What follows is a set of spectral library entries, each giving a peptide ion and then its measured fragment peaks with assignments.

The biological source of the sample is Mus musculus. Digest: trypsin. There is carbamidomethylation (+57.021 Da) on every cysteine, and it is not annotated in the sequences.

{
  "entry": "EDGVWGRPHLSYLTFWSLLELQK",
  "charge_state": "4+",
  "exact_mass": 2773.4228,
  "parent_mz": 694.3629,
  "peakList": {"120.081": [53.9, "imm(F)"],"129.102": [9.3, "y1-H2O"],"130.065": 55.7,"130.086": [5.5, "y1-NH3"],"132.081": 10.1,"136.076": [4.0, "imm(Y)"],"147.113": [9.4, "y1"],"159.092": [100.0, "imm(W)"],"170.060": 3.9,"173.129": [11.6, "int LS-CO"],"187.087": 9.4,"201.123": [6.0, "int LS"],"227.066": [4.4, "b2-H2O"],"227.175": [4.1, "int LL"],"242.150": [7.5, "int LQ"],"243.133": [10.3, "int LE"],"257.160": [7.7, "y2-H2O"],"258.144": [12.4, "y2-NH3"],"275.171": [11.3, "y2"],"302.138": 5.2,"337.150": 4.2,"355.161": 6.8,"356.216": [6.6, "int LLE"],"373.171": [5.8, "a4"],"388.255": [19.3, "y3"],"401.166": [6.8, "b4"],"443.249": [7.3, "int SLLE"],"499.289": [5.3, "y4-H2O"],"500.280": 6.1,"517.298": [24.9, "y4"],"517.745": [5.4, "b9^2"],"560.290": 4.7,"574.285": [7.6, "b10^2"],"599.790": 4.8,"608.796": [15.2, "b11-H2O^2"],"617.801": [17.2, "b11^2"],"630.381": [47.0, "y5"],"675.359": 6.0,"676.330": 6.2,"681.321": 7.5,"685.334": 9.9,"690.326": [22.6, "b12-H2O^2"],"699.333": [20.3, "b12^2"],"741.875": 6.7,"743.466": [24.7, "y6"],"746.870": [6.2, "b13-H2O^2"],"747.385": 4.3,"755.875": [22.5, "b13^2"],"784.391": 6.9,"788.389": 14.0,"797.393": [70.2, "b14-H2O^2"],"800.368": [6.9, "b7"],"806.398": [17.5, "b14^2"],"830.500": [52.9, "y7"],"870.928": [14.6, "b15-H2O^2"],"879.931": [8.8, "b15^2"],"942.955": 8.6,"1007.501": 10.0,"1007.983": [8.4, "b17-NH3^2"],"1016.587": 13.9,"1016.972": 5.8,"1034.481": [5.1, "b9"],"1147.568": [7.0, "b10"],"1193.622": 5.7}
}
P(correct): 99%

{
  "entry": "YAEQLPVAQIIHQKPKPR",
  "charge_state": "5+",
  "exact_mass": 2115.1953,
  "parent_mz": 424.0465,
  "peakList": {"101.071": [5.1, "imm(Q)"],"110.071": [8.8, "imm(H)"],"120.081": 100.0,"129.102": 12.6,"130.087": 3.5,"136.076": [52.0, "imm(Y)"],"143.118": 17.3,"147.077": 6.2,"147.112": 6.1,"169.133": 20.1,"171.113": 7.0,"175.119": [14.0, "y1"],"197.128": 7.6,"199.108": 6.5,"199.180": 8.5,"200.102": 7.6,"207.112": [7.6, "a2"],"227.102": 5.6,"235.107": [10.2, "b2"],"235.144": 6.2,"240.098": 4.9,"244.129": 6.5,"245.124": 6.4,"258.108": 5.6,"262.151": 19.7,"262.644": 6.1,"283.143": 12.3,"311.137": 5.2,"315.174": 3.2,"336.180": 4.8,"361.219": 51.9,"364.149": [5.7, "b3"],"378.732": 4.6,"381.176": 5.8,"384.184": 4.0,"396.223": [3.2, "int PVAQ"],"414.235": 4.8,"439.271": [3.3, "y11^3"],"445.770": [8.2, "y7^2"],"466.228": 5.1,"483.256": 13.6,"492.209": [9.5, "b4"],"497.318": [11.7, "y4"],"501.266": 18.2,"502.323": 4.4,"502.812": 4.6,"504.646": [6.7, "y13^3"],"504.977": [7.5, "y13^3 iso1"],"522.801": 5.4,"524.282": 78.5,"558.853": [6.2, "y9^2"],"572.336": 6.1,"582.325": 9.4,"600.334": 32.7,"614.369": [4.5, "y10-NH3^2"],"620.346": 5.5,"622.883": [3.2, "y10^2"],"625.414": [4.3, "y5"],"658.401": [20.6, "y11^2"],"671.350": 38.5,"707.936": [6.7, "y12^2"],"747.401": 10.0,"753.473": [5.5, "y6"],"890.534": [5.9, "y7"]}
}
P(correct): 99%